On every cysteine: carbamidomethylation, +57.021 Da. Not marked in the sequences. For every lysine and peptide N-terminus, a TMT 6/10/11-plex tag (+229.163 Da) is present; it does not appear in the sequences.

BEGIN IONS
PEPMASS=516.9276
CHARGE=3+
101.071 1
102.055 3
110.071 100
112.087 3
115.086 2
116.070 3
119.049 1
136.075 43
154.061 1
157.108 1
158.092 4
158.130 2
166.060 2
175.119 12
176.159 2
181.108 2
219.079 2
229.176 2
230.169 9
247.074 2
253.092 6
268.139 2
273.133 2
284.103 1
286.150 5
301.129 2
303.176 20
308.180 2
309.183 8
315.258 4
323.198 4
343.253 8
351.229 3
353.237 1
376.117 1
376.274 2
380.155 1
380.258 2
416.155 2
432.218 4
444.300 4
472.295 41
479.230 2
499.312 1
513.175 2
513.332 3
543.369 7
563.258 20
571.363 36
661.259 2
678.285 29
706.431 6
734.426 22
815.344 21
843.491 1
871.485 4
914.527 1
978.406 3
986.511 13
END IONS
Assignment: IEVYHDMEQR
Probability: 0.99
Formula: C64[13C]4H106N17[15N]O21S
Theoretical neutral mass: 1547.7605 Da
Precursor mass error: +0.3 ppm
Matched intensity: 90%
Neutral mass: 1547.761 Da
Residues whose order the peaks leave open: none
Fragment ions: 101.071 immonium Q, 102.055 immonium E, 110.071 immonium H, 112.087 immonium R-NH3, 136.075 immonium Y, 157.108 y1-H2O, 158.092 y1-NH3, 175.119 y1, 219.079 int(DM-CO), 230.169 cleaved tag, 247.074 int(DM), 253.092 int(HD), 273.133 int(YH-CO), 286.150 y2-NH3, 301.129 int(YH), 303.176 y2, 315.258 a1, 343.253 b1, 376.117 int(DME), 416.155 int(YHD), 432.218 y3, 444.300 a2, 472.295 b2, 513.175 int(HDME), 543.369 a3, 563.258 y4, 571.363 b3, 661.259 y5-NH3, 678.285 y5, 706.431 a4, 734.426 b4, 815.344 y6, 843.491 a5, 871.485 b5, 978.406 y7, 986.511 b6

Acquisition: Taxon: Nematostella vectensis. Conditions of this sample: material: decellularized mesoglea (extracellular matrix). Digestion was done with trypsin. Measurements were performed with Q Exactive as the instrument.